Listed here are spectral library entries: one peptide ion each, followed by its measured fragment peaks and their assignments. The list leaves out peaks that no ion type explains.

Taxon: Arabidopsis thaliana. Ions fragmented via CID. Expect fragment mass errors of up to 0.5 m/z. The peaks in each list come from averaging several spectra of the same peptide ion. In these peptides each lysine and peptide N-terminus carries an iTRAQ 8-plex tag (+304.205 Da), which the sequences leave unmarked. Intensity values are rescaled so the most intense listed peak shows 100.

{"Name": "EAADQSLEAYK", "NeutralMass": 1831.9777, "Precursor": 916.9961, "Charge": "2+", "moz": [576.43,614.40,691.40,692.43,814.56,815.57,888.57,907.85,1014.69,1125.66,1126.70,1142.65,1143.77,1148.68,1149.67,1201.59,1219.62,1257.78,1328.74,1329.75,1354.74,1382.74,1383.71], "h": [21,21,100,20,14,5,14,18,17,51,22,30,16,36,15,5,32,18,14,7,6,29,19], "assignment": ["b3","y2","b4","b4 isotope","y4","y4 isotope","b6-H2O","p-H2O 2+","y6","y7-NH3","y7-NH3 isotope","y7","y7 isotope","b8","b8 isotope","b9-H2O","b9","y8","y9","y9 isotope","a10","b10","b10 isotope"]}
Match probability: 99%

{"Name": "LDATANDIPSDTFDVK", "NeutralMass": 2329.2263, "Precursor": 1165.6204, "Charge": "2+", "moz": [418.28,451.44,533.24,550.55,776.57,913.56,1005.58,1006.53,1212.64,1213.74,1215.70,1307.82,1325.65,1326.75,1417.64,1418.63,1554.72,1780.89,1781.91,1797.77], "h": [14,23,36,28,16,24,100,24,74,40,16,10,67,18,31,13,10,66,43,33], "assignment": ["b1","y1","b2","y2","b5","y5","b7","b7 isotope","y8","y8 isotope","b9","y9-H2O","y9","y9 isotope","b11","b11 isotope","y11","b14","b14 isotope","y14"]}
Match probability: 99%